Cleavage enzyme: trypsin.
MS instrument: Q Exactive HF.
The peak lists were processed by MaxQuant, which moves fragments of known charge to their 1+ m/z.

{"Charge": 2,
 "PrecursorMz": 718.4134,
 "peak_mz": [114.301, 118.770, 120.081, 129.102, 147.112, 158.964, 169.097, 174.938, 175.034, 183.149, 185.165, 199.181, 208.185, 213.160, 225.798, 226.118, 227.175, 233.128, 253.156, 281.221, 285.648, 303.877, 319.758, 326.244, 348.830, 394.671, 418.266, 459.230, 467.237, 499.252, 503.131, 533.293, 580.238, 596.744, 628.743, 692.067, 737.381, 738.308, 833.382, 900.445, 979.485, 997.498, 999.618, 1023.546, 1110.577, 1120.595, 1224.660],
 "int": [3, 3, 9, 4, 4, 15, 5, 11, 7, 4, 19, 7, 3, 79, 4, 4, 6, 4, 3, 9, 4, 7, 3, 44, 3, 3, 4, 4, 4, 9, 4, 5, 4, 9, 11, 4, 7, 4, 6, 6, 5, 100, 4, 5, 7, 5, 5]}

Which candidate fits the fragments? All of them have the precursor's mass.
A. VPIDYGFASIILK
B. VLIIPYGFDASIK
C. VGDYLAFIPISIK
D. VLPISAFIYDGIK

Option: B; peptide: VLIIPYGFDASIK. Counting the matched b and y ions gives 1 for A, 10 for B, 1 for C and 2 for D.

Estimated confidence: high
Fragment matches: y9+ at 997.498 | b2+ at 213.160 | b3+ at 326.244 | a2+ at 185.165 | y9++ at 499.252 | F immonium at 120.081 | y10+ at 1110.577 | int. LI-CO at 199.181 | y7+ at 737.381 | y8+ at 900.445 | int. LI at 227.175 | y9-H2O+ at 979.485 | y5+ at 533.293 | y4+ at 418.266 | y1+ at 147.112 | y1-H2O+ at 129.102 | int. PYGFD at 580.238